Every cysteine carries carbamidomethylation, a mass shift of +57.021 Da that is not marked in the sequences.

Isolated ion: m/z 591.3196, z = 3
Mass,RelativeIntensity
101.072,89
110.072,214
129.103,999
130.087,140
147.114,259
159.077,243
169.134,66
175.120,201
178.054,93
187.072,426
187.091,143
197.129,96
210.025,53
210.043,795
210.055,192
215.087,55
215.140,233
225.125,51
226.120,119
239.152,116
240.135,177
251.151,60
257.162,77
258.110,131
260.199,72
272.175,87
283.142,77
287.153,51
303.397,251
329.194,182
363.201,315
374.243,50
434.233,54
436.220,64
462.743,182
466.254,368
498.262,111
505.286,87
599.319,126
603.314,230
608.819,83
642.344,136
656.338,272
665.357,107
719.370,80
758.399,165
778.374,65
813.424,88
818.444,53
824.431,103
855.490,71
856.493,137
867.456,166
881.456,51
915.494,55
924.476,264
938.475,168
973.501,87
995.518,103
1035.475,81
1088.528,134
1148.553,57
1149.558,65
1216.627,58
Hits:
#1 KQWLKDQELHHGPR - 0.99
Modified residues: none
Formula: C79H122N26O21
Mass error: +5.2 ppm
Matched intensity: 25%
Bonds covered: 10 of 13
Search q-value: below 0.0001
Order not shown by the fragments: K1-Q2, Q7-L9
Ion assignments: 175.120 is y1, 272.175 is y2, 329.194 is y3, 466.254 is y4, 603.314 is y5, 973.501 is y8, 1088.528 is y9, 1216.627 is y10, 608.819 is y10++, 665.357 is y11++, 758.399 is y12++, 257.162 is b2, 813.424 is y13-H2O++, 239.152 is b2-H2O, 240.135 is b2-NH3, 101.072 is imm. Q, 110.072 is imm. H

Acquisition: This one is from Drosophila melanogaster. Enzyme used for proteolysis: trypsin. Ions fragmented via HCD.